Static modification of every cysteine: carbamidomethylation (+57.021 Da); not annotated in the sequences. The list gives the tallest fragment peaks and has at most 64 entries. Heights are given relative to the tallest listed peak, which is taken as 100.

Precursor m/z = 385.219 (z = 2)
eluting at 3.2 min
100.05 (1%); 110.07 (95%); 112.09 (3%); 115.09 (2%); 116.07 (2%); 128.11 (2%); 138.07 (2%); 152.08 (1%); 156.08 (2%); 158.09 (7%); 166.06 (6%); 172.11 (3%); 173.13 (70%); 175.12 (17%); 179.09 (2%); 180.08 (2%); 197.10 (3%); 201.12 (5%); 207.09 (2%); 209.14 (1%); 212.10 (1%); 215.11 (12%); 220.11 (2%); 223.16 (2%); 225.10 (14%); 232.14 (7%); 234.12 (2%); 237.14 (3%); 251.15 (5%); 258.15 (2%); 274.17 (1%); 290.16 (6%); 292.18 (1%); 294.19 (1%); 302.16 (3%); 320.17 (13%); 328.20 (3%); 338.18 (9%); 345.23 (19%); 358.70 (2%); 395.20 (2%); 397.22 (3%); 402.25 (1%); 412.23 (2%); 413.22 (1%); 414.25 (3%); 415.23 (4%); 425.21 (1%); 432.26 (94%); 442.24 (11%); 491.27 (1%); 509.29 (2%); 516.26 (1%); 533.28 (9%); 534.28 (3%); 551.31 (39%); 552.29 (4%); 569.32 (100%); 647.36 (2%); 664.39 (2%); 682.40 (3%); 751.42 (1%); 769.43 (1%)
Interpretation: SLHSLGR
Chance of being right: 99%
Modifications: none
Intensity explained: 87%
Bonds covered: 6 of 6
Observed mass: 768.423 Da
Order taken from the database: none
Fragment ions: 110.07 (Imm-H); 112.09 (Imm-R-17); 158.09 (y1-17); 173.13 (a2); 175.12 (y1); 197.10 (int(HS-28)); 201.12 (b2); 207.09 (int(HS-18)); 215.11 (y2-17); 223.16 (int(LH-28)); 225.10 (int(HS)); 232.14 (y2); 251.15 (int(LH)); 258.15 (int(SLG)); 320.17 (b3-18); 328.20 (y3-17); 338.18 (b3); 345.23 (y3); 395.20 (int(HSLG)); 397.22 (a4); 414.25 (y4-18); 415.23 (y4-17); 425.21 (b4); 432.26 (y4); 551.31 (y5-18); 552.29 (y5-17); 569.32 (y5); 664.39 (y6-18); 682.40 (y6)

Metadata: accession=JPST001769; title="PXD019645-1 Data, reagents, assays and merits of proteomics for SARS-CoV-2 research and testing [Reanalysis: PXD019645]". The protease used was trypsin. Instrument used: Orbitrap Fusion Lumos.